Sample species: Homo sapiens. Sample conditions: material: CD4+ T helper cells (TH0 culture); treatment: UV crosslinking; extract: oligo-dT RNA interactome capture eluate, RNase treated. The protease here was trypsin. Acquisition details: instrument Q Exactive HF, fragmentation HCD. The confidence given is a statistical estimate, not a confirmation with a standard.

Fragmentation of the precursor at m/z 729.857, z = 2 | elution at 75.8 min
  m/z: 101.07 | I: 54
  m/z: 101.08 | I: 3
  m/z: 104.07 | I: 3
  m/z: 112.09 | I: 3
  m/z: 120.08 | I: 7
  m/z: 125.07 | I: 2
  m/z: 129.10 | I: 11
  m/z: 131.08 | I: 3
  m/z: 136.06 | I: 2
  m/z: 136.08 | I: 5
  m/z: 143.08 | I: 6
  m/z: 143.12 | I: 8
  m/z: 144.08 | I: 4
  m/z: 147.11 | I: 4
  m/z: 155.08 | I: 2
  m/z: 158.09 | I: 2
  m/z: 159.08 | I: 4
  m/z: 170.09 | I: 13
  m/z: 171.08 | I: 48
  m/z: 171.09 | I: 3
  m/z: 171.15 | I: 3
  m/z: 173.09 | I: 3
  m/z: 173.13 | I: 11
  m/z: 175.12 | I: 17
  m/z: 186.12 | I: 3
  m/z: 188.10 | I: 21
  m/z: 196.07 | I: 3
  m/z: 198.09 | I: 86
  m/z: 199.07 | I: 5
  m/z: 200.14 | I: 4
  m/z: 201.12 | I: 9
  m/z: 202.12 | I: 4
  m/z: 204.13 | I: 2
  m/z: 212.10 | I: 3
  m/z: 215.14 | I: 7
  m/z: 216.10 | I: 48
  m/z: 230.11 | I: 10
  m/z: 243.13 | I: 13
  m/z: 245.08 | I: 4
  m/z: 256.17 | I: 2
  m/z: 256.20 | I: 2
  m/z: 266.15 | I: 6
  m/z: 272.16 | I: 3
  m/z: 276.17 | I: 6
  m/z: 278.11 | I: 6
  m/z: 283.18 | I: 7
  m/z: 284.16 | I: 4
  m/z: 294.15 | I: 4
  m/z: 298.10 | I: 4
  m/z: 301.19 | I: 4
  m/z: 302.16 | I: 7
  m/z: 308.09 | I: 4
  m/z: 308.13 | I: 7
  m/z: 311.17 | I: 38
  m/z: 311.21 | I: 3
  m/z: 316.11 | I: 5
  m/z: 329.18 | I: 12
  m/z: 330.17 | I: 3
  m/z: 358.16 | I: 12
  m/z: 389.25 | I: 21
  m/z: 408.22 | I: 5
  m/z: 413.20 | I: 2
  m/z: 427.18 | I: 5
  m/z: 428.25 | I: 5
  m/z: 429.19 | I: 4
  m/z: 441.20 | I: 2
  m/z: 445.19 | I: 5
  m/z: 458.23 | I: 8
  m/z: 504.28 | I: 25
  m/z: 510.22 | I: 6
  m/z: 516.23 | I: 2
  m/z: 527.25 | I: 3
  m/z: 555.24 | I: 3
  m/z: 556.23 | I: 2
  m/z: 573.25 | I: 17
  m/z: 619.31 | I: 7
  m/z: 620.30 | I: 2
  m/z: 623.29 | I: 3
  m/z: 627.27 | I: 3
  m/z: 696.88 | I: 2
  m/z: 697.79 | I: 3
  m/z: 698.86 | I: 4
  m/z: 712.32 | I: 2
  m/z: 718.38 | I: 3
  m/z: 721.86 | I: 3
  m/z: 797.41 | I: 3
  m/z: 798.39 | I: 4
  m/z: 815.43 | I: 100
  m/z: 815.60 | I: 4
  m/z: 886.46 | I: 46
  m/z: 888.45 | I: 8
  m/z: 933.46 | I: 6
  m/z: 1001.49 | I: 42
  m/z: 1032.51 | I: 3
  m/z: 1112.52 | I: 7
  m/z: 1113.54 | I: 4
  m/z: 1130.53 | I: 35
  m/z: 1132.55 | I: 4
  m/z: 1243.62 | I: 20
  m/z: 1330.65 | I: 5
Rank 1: [Carbamidomethyl]-ASLEDAPVDDLTR (prob. 80%)
Fragment annotation:
y1+ +R: 175.12
y2+ +T: 276.17
y3+ +L: 389.25
y4+ +D: 504.28
y5+ +D: 619.31
y6+ +V: 718.38
y7+ +P: 815.43
y7++: 408.22
y8+ +A: 886.46
y9+ +D: 1001.49
y10+ +E: 1130.53
y11+ +L: 1243.62
y12+ +S: 1330.65
b2+ +[Carbamidomethyl]-AS: 216.10
b3+ +L: 329.18
b4+ +E: 458.23
b5+ +D: 573.25
y1-NH3+: 158.09
y7-H2O+: 797.41
y7-NH3+: 798.39
y10-H2O+: 1112.52
b2-H2O+: 198.09
b3-H2O+: 311.17
b5-H2O+: 555.24
a1+: 101.07
a2+: 188.10
a3+: 301.19
int(SL-CO): 173.13
int(SL): 201.12
int(LT): 215.14
int(LE): 243.13
int(ED): 245.08
int(EDA-H2O): 298.10
int(EDA): 316.11
int(SLE): 330.17
int(LED): 358.16
int(PVDD): 427.18
int(SLED): 445.19
Imm-R-NH3: 112.09